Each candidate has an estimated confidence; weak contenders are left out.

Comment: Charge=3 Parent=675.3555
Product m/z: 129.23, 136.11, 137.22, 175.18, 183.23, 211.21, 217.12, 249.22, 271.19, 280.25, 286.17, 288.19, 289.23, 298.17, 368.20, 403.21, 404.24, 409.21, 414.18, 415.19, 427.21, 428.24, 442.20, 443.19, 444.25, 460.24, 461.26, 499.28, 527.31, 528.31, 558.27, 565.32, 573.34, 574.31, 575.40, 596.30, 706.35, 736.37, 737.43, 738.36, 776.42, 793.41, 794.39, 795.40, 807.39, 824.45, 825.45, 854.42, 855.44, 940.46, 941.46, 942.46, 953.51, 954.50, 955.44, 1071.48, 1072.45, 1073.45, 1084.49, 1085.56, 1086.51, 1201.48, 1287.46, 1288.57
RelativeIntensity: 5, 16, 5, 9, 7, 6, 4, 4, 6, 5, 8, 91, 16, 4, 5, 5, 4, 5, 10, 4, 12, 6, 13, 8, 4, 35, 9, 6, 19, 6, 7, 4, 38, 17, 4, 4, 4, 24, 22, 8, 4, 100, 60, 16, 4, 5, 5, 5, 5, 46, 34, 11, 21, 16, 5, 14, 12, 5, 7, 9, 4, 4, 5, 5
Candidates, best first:
1. IKADVPLSEMFGYIGDLR (99%)
Formula: C92H146N22O27S
Theoretical neutral mass: 2023.0448 Da
Mass error: -0.1 ppm
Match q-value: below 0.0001
Taxon: Trichodesmium erythraeum
Measured neutral mass: 2023.045 Da
Stretches of unproven order: I1-D4, P6-L7
Annotation:
m/z 175.18: y1 +R
m/z 288.19: y2 +L
m/z 403.21: y3 +D
m/z 460.24: y4 +G
m/z 573.34: y5 +I
m/z 736.37: y6 +Y
m/z 793.41: y7 +G
m/z 940.46: y8 +F
m/z 1071.48: y9 +M
m/z 1287.46: y11 +SE
m/z 428.24: b4
m/z 527.31: b5 +V
m/z 824.45: b8 +PLS
m/z 953.51: b9 +E
m/z 1084.49: b10 +M
m/z 271.19: y2-NH3
m/z 442.20: y4-H2O
m/z 776.42: y7-NH3
m/z 807.39: b8-NH3
m/z 499.28: a5
m/z 136.11: Imm-Y
m/z 461.26: y4+i
m/z 528.31: b5+i
m/z 574.31: y5+i
m/z 794.39: y7+i
m/z 941.46: y8+i
m/z 954.50: b9+i
m/z 1072.45: y9+i

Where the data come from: Species of origin: Trichodesmium erythraeum IMS101. Sample conditions: strain: IMS101. Enzyme used for proteolysis: trypsin. These spectra were measured on Orbitrap Fusion. Fragment masses are of low resolution, good to about 0.5 m/z.